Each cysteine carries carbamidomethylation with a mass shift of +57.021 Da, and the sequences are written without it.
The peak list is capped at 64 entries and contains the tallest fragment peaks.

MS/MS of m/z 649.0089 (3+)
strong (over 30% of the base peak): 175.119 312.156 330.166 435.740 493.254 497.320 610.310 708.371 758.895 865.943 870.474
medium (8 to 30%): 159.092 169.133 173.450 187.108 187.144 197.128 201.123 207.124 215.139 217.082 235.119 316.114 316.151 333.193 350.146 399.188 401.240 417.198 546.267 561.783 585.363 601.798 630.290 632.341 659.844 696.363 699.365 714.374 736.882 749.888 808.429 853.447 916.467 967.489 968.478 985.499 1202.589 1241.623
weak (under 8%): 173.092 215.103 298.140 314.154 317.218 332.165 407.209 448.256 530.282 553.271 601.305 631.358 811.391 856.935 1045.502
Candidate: ITDVTPVPHN[Deamidated]GCRPPKR
Match confidence: firm, 99%
Modified residues: deamidation on N10
Cleavages seen: 12 of 16
Source protein: Small ribosomal subunit protein uS11 (rpsK, Q8RE42)
Position in protein: 110-126
Taxon: Fusobacterium nucleatum
Measured neutral mass: 1944.005 Da
Residues the ladder does not order: G11-R13, P14-K16
Annotation: {"y1": 175.119, "int(DV-CO)": 187.108, "a2": 187.144, "b2-H2O": 197.128, "int(VT)": 201.123, "int(PH-CO)": 207.124, "int(DV)": 215.103, "b2": 215.139, "int(TD)": 217.082, "int(PH)": 235.119, "int(TDV-H2O)": 298.140, "b3-H2O": 312.156, "int(TDV)": 316.151, "b3": 330.166, "int(PHN[Deamidated])": 350.146, "int(TDVT)": 417.198, "y7^2": 435.740, "y8^2": 493.254, "y4": 497.320, "b5": 530.282, "int(PVPHN[Deamidated])": 546.267, "y9-NH3^2": 553.271, "y9^2": 561.783, "y10-NH3^2": 601.798, "y10^2": 610.310, "y11^2": 659.844, "y12^2": 708.371, "y13-H2O^2": 749.888, "y13^2": 758.895, "y14^2": 808.429, "y7-NH3": 853.447, "y15-H2O^2": 856.935, "y15^2": 865.943, "y7": 870.474, "y16^2": 916.467, "y8-NH3": 968.478, "y8": 985.499, "y10-NH3": 1202.589}

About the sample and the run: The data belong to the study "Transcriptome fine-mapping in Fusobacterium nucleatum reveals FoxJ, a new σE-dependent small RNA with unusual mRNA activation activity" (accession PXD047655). The sample was prepared from Fusobacterium nucleatum subsp. nucleatum ATCC 23726. Sample conditions: strain: ATCC 23726; material: cells; genome: NZ_CP028109.1. The sample was digested using trypsin. MS2 spectra: HCD, acquired on Orbitrap Fusion.